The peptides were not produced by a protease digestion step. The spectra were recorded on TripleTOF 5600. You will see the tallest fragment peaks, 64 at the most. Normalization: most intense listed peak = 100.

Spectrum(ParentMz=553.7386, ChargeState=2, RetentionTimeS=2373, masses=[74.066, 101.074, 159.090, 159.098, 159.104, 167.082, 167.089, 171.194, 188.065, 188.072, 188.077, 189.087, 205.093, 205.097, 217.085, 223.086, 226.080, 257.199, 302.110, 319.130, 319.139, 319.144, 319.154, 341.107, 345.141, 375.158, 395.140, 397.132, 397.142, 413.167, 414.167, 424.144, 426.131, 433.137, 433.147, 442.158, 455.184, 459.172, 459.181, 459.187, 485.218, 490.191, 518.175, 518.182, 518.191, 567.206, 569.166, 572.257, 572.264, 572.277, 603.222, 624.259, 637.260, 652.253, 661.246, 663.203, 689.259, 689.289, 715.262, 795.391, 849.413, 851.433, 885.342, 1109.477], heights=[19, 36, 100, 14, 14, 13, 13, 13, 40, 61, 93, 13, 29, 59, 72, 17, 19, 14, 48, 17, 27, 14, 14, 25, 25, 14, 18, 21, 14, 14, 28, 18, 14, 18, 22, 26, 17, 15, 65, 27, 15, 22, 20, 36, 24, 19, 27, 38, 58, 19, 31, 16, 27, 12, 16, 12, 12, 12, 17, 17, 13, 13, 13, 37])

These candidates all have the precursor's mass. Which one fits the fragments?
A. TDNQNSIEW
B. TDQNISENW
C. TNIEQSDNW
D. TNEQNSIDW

Candidate B. Matching b and y ions: 3 for A, 6 for B, 2 for C and 2 for D.

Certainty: 99%
Fragment annotation: W immonium at 159.090, a2 at 189.087, y1 at 205.097, b2 at 217.085, y2-NH3 at 302.110, y2 at 319.139, b3 at 345.141, b4-NH3 at 442.158, b4 at 459.181, y4-NH3 at 518.191, b5 at 572.264, b8-NH3 at 885.342